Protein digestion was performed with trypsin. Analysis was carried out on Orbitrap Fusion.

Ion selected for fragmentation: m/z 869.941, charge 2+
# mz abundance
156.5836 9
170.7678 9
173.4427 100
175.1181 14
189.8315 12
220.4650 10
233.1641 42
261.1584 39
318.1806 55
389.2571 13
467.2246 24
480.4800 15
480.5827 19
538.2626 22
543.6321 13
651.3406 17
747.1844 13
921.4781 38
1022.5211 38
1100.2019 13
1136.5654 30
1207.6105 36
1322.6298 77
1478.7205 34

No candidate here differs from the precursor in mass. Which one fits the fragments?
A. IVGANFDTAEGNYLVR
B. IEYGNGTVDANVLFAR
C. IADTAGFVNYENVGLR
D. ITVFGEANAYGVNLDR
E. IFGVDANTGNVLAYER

E = IFGVDANTGNVLAYER. Match counts for b and y ions: 3 for A, 1 for B, 1 for C, 1 for D and 12 for E.

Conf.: confident, 99%
Explained peaks:
mz,ion
1322.6298,y12
318.1806,b3
233.1641,a2
261.1584,b2
1022.5211,y9
921.4781,y8
1207.6105,y11
1478.7205,y14
1136.5654,y10
467.2246,y3
538.2626,y4
651.3406,y5
175.1181,y1